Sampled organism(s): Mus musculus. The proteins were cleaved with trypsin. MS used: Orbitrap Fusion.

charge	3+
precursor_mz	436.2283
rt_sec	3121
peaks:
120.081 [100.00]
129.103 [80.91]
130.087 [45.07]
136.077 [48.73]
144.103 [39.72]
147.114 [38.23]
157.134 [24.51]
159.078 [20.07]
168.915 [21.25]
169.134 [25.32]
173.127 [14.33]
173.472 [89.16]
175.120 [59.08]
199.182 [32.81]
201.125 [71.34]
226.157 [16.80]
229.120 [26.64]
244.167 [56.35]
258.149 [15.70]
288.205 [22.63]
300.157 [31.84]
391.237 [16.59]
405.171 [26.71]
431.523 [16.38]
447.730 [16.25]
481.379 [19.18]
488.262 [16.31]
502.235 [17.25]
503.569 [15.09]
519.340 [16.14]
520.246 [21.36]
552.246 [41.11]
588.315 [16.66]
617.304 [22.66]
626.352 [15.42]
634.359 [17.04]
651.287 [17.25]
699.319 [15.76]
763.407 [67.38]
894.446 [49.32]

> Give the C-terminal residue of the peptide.
Lysine [K].

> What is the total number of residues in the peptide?
11 residues in total.

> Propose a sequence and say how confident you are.
1. IADLMEDKFPK (secure)

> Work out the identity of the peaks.
120.081 is F immonium; 129.103 is y1-18; 130.087 is y1-17; 147.114 is y1; 157.134 is a2; 226.157 is y2-18; 244.167 is y2; 300.157 is b3; 391.237 is y3; 447.730 is y7^2+; 520.246 is EDKF internal; 634.359 is y5; 763.407 is y6; 894.446 is y7

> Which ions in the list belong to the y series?
y1, y2, y3, y5, y6 and y7.

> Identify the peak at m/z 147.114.
Peak m/z 147.114 -> y1: the last residue (K), charge 1+.